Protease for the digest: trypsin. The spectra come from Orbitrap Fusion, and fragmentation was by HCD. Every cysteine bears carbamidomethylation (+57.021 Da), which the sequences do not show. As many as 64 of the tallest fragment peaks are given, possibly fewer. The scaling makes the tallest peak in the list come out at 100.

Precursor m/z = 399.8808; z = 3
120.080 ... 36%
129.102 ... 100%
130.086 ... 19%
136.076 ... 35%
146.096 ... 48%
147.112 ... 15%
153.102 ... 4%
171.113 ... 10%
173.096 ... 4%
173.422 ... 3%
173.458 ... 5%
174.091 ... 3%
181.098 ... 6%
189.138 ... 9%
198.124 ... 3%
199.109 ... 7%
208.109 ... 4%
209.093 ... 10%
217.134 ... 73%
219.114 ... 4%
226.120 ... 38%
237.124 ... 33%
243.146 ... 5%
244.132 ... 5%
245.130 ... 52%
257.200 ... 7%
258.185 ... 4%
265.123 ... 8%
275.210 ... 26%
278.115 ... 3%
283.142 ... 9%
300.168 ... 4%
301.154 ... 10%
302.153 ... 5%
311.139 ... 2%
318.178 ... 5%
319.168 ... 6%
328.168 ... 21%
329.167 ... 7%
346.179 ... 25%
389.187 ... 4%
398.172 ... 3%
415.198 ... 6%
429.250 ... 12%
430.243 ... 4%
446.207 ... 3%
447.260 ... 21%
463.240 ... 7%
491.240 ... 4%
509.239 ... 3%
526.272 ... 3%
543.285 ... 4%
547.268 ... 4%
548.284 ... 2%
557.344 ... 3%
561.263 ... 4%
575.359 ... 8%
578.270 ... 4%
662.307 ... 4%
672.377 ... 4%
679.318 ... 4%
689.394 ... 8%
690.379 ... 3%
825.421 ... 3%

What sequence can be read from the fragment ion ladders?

The neutral mass is 1196.621 Da for the 3+ precursor at m/z 399.8808.

Here is the y series, read from the C-terminus and starting from water plus a proton (19.018):
y1 147.112: +128.094 = K
y2 275.210: +128.098 = K
y4 447.260: +172.050 = possibly D + G (order not shown)
y5 575.359: +128.099 = K
y6 689.394: +114.035 = N
Interval from the last y ion to the full peptide (MH+): 508.23 = residues left unassigned

The b-ion series, read from the N-terminus, with a start of 1.007 (one proton):
b1 174.091: +173.084 = F with the terminal +26.02
b2 245.130: +71.039 = A
b3 346.179: +101.049 = T
b4 509.239: +163.060 = Y

Putting the steps together: (+26)-FATYNK<gap 172.050>KK. This is not a full sequence.

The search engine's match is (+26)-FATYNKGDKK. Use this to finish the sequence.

GD accounts for the 172.050 gap (calc. 172.048).
Its calculated mass is 1196.619 Da, and the precursor gives 1196.621.

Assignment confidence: 85%
Peak labels: 147.112 (y1), 275.210 (y2), 447.260 (y4), 575.359 (y5), 689.394 (y6), 174.091 (b1), 245.130 (b2), 346.179 (b3), 509.239 (b4), 526.272 (b9^2), 129.102 (y1-H2O), 130.086 (y1-NH3), 257.200 (y2-H2O), 258.185 (y2-NH3), 429.250 (y4-H2O), 557.344 (y5-H2O), 672.377 (y6-NH3), 328.168 (b3-H2O), 491.240 (b4-H2O), 146.096 (a1), 217.134 (a2), 318.178 (a3), 243.146 (internal NK), 244.132 (internal DK), 278.115 (internal YN), 300.168 (internal NKG), 301.154 (internal KGD), 415.198 (internal NKGD), 120.080 (imm. F), 136.076 (imm. Y)